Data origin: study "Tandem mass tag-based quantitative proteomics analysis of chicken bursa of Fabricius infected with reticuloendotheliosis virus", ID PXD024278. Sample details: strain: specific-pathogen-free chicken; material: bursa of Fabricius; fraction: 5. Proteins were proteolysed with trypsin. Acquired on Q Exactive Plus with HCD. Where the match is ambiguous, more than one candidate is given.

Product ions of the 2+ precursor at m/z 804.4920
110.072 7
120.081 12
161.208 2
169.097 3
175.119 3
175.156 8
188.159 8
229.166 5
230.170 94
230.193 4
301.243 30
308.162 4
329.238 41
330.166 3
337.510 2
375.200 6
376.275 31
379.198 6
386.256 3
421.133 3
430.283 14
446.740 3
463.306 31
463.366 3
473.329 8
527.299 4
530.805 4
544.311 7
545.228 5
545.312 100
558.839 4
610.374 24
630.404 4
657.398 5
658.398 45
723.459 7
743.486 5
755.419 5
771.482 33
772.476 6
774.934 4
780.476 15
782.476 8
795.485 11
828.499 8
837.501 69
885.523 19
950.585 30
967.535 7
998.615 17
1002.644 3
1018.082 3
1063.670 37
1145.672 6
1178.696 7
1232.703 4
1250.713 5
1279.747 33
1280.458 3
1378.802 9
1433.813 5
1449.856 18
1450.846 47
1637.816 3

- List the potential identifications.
  [TMT6plex]-VTDLIGGLFSK[TMT6plex]
How sure: secure

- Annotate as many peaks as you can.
  y1 +K[TMT6plex] (376.275), y2 +S (463.306), y3 +F (610.374), y4 +L (723.459), y5 +G (780.476), y6 +G (837.501), y7 +I (950.585), y8 +L (1063.670), y9 +D (1178.696), y10 +T (1279.747), b1 +[TMT6plex]-V (329.238), b2 +T (430.283), b3 +D (545.312), b4 +L (658.398), b5 +I (771.482), b6 +G (828.499), b7 +G (885.523), b8 +L (998.615), b9 +F (1145.672), b10 +S (1232.703), b3-18 (527.299), a1 (301.243), a4 (630.404), a5 (743.486), precursor-18(2+) (795.485), int(TDL) (330.166), int(GGLF) (375.200), imm. F (120.081), tag ion (230.170)

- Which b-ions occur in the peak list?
  b1, b2, b3, b4, b5, b6, b7, b8, b9 and b10.

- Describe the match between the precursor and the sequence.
  Error in ppm: -0.3 (calculated m/z 804.4923).

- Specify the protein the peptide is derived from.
  Mitochondrial import inner membrane translocase subunit TIM44 (TIMM44, F1NU71), residues 282 to 292.